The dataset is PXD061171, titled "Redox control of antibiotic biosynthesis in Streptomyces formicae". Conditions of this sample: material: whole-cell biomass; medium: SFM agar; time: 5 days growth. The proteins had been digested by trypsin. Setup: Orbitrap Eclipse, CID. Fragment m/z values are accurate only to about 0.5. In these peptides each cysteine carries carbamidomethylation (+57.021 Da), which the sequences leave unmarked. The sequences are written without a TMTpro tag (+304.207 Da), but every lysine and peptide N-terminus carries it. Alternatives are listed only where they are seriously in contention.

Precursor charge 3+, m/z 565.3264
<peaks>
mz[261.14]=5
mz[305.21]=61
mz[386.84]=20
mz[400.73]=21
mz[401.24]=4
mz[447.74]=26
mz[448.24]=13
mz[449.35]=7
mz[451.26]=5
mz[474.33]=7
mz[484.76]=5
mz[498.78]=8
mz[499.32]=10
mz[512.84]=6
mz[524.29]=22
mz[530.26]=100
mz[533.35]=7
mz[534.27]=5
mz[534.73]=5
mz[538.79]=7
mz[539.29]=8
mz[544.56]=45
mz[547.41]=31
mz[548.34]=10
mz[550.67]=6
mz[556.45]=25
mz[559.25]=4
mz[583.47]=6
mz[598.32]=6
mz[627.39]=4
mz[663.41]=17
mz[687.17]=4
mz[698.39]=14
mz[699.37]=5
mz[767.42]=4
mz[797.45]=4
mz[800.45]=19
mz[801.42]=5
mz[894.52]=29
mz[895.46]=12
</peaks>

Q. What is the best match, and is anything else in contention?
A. {"TVTGHPVAQPQVR": "very high, 99%"}

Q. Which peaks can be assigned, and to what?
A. 544.56 [y10++], 894.52 [y8], 447.74 [y8++], 400.73 [b5++], 800.45 [b5], 663.41 [b4], 698.39 [y6], 895.46 [y8 isotope], 499.32 [y4], 498.78 [b7++], 598.32 [b9++], 801.42 [b5 isotope], 699.37 [y6 isotope], 627.39 [y5], 797.45 [y7]